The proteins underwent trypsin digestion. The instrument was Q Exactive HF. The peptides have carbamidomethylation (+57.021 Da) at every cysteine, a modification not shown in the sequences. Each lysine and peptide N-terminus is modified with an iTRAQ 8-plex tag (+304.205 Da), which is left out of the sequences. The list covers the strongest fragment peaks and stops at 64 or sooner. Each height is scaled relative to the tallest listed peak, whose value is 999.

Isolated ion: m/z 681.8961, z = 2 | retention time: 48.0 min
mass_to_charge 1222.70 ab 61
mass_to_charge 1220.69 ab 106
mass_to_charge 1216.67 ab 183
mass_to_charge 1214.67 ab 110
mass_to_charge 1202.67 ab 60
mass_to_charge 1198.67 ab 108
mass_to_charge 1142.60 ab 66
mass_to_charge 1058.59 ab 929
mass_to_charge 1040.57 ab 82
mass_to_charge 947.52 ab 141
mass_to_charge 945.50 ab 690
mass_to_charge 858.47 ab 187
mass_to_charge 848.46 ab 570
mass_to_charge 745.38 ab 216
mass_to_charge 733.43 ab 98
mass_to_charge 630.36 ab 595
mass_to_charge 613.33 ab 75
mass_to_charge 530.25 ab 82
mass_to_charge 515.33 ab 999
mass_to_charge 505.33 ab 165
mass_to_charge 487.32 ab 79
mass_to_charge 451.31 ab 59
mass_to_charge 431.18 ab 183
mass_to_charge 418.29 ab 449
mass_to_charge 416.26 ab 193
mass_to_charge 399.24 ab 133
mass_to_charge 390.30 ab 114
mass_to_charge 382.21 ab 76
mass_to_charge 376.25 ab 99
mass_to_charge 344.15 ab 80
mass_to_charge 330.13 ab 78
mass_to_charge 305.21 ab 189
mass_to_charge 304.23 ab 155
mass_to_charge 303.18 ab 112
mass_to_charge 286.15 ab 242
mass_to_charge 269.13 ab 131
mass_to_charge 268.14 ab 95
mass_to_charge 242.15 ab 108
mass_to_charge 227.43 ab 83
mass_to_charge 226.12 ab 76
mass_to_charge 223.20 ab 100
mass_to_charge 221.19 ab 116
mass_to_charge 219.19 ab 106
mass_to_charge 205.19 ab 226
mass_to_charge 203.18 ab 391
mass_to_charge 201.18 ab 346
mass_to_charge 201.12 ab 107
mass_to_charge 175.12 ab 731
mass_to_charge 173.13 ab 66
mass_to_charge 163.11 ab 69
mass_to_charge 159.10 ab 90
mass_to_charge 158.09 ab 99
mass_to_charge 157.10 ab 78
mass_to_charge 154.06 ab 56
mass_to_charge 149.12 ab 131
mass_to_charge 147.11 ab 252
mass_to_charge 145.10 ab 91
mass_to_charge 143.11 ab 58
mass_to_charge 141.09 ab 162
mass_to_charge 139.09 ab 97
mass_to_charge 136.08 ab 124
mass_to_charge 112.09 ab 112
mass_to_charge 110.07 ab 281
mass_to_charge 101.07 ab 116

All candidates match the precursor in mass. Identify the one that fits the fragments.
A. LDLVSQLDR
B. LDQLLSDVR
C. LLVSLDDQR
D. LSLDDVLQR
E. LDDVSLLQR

LSLDDVLQR, choice D.

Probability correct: 99%
Ions assigned: 101.07 -> imm(Q), 112.09 -> imm(R-17), 158.09 -> y1-17, 173.13 -> internal SL-28, 175.12 -> y1, 201.12 -> internal SL, 242.15 -> internal LQ, 286.15 -> y2-17, 303.18 -> y2, 330.13 -> internal DDV, 344.15 -> internal LDD, 390.30 -> a1, 399.24 -> y3-17, 416.26 -> y3, 418.29 -> b1, 431.18 -> internal SLDD, 487.32 -> b2-18, 505.33 -> b2, 515.33 -> y4, 613.33 -> y5-17, 630.36 -> y5, 733.43 -> b4, 745.38 -> y6, 848.46 -> b5, 858.47 -> y7, 945.50 -> y8, 947.52 -> b6